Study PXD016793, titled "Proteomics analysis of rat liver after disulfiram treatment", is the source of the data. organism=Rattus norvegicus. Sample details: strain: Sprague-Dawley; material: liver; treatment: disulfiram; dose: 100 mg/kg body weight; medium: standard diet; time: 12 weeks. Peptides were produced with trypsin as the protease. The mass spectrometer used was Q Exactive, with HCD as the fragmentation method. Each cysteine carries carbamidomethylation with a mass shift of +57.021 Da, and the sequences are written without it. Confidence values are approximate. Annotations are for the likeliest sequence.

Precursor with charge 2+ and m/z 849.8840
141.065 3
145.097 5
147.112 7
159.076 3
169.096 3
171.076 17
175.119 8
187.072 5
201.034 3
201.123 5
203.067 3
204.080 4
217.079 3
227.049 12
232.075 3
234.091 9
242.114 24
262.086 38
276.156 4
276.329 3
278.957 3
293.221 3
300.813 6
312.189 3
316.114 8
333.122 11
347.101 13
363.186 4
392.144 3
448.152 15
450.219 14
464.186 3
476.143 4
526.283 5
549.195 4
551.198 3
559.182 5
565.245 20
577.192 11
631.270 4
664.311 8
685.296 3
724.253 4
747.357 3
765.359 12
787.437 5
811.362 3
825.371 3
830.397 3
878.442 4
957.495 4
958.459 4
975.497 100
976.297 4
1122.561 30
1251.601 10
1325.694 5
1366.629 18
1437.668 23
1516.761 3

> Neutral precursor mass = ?
1697.753 Da, from (m/z − 1.00728) × 2.

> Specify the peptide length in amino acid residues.
Its length is 15 residues.

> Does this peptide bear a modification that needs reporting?
No, none.

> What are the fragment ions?
147.112 = y1, 159.076 = internal-AD-CO, 187.072 = internal-AD, 201.123 = internal-TV, 203.067 = internal-DS, 204.080 = internal-CA-CO, 232.075 = internal-CA, 234.091 = a2, 262.086 = b2, 276.156 = y2, 312.189 = internal-PLT, 316.114 = internal-ADE, 333.122 = b3, 347.101 = internal-CAD, 363.186 = y3, 392.144 = internal-DEF, 448.152 = b4, 450.219 = y4, 476.143 = internal-CADE, 526.283 = internal-PLTVD, 549.195 = a5, 559.182 = b5-H2O, 565.245 = y5, 577.192 = b5, 664.311 = y6, 724.253 = b6, 747.357 = y7-H2O, 765.359 = y7, 878.442 = y8, 957.495 = y9-H2O, 958.459 = y9-NH3, 975.497 = y9, 1122.561 = y10, 1251.601 = y11, 1366.629 = y12, 1437.668 = y13

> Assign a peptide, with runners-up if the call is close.
TCADEFPLTVDSSEK
Confidence: 99%